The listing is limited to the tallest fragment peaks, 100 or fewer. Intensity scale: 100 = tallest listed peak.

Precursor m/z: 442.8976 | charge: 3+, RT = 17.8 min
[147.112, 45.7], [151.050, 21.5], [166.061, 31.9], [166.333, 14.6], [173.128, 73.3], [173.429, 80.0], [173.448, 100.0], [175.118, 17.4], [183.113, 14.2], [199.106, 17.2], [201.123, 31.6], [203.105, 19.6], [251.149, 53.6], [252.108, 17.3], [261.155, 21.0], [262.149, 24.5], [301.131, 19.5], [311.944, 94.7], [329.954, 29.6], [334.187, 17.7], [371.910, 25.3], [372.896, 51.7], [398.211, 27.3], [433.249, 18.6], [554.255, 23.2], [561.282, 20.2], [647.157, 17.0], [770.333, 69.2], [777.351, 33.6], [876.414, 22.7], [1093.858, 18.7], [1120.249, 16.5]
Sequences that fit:
#1 IHTVVSEYHNK: secure
Modified residues: none | Precursor error: -1.4 ppm | Intensity explained: 24% | Backbone bonds with an ion: 7 of 10 | Protein's organism: Clostridioides difficile
Ions assigned: 147.112 [y1]; 251.149 [b2]; 261.155 [y2]; 334.187 [b3-H2O]; 398.211 [y3]; 433.249 [b4-H2O]; 561.282 [y4]; 777.351 [y6]; 876.414 [y7]

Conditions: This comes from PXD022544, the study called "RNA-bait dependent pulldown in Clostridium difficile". Sample: Clostridioides difficile 630. Experimental condition: strain: 630; material: cell lysate; extract: RNA-bait pull-down eluate (streptavidin beads). Enzyme: trypsin. The fragmentation method was HCD, and the measurements were made on Orbitrap Fusion.